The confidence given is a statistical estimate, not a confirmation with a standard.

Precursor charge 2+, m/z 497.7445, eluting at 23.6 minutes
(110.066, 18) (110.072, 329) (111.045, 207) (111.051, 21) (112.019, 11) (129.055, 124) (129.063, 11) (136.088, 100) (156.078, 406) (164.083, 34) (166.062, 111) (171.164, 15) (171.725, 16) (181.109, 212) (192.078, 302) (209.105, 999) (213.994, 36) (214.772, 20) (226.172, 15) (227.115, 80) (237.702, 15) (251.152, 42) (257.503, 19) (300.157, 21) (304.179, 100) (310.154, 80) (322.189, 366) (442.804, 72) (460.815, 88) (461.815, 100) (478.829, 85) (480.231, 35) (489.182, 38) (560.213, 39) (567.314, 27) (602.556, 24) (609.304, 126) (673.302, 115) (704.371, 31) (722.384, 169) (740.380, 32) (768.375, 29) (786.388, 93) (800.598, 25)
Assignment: AHLLADM(ox)AH, 0.99
Mods: oxidation on M7
Formula: C42H67N13O13S
Calculated monoisotopic mass: 993.4702 Da
Explained intensity: 68%
Bonds covered: 6 of 8
Neutral mass: 993.474 Da
Marked peaks:
(110.066, 18)(none) (110.072, 329)(H immonium) (111.045, 207)(none) (111.051, 21)(none) (112.019, 11)(none) (129.055, 124)(none) (129.063, 11)(none) (136.088, 100)(none) (156.078, 406)(y1) (164.083, 34)(none) (166.062, 111)(none) (171.164, 15)(none) (171.725, 16)(none) (181.109, 212)(a2) (192.078, 302)(none) (209.105, 999)(b2) (213.994, 36)(none) (214.772, 20)(none) (226.172, 15)(none) (227.115, 80)(y2) (237.702, 15)(none) (251.152, 42)(internal-HL) (257.503, 19)(none) (300.157, 21)(internal-LAD) (304.179, 100)(b3-H2O) (310.154, 80)(y3-CH4SO) (322.189, 366)(b3) (442.804, 72)(none) (460.815, 88)(none) (461.815, 100)(none) (478.829, 85)(none) (480.231, 35)(none) (489.182, 38)(y4) (560.213, 39)(y5) (567.314, 27)(none) (602.556, 24)(none) (609.304, 126)(y6-CH4SO) (673.302, 115)(y6) (704.371, 31)(none) (722.384, 169)(y7-CH4SO) (740.380, 32)(a7) (768.375, 29)(b7) (786.388, 93)(y7) (800.598, 25)(none)

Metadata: The sample originates from Homo sapiens. Spectra were acquired by HCD fragmentation.